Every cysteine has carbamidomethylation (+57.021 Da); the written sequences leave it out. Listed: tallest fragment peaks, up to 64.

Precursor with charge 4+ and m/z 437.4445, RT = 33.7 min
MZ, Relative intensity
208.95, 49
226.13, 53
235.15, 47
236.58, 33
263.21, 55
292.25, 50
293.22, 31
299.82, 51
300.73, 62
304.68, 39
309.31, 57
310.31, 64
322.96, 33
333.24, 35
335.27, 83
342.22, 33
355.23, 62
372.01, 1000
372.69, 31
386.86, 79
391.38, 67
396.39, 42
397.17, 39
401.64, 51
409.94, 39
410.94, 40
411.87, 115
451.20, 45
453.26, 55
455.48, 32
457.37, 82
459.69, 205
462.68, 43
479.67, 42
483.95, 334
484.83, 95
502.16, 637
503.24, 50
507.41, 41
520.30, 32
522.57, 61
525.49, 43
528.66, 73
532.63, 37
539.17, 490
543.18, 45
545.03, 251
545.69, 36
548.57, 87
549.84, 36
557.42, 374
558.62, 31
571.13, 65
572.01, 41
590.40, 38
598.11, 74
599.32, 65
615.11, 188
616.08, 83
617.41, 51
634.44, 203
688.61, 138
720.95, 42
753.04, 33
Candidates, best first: no reliable match

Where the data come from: Sampled organism(s): Sus scrofa domesticus. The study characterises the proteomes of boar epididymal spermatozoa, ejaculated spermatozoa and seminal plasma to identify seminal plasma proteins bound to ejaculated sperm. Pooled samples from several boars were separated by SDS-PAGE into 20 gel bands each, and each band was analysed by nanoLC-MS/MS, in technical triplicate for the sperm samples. Sample conditions: strain: Pietrain; material: ejaculated spermatozoa; health: mature fertile; fraction: gel band 18; extract: SDS extraction, SDS-PAGE in-gel tryptic digest. Cleavage enzyme: trypsin. The instrument in this experiment was LTQ Orbitrap Velos; ions were fragmented by CID. Expect fragment mass errors of up to 0.5 m/z.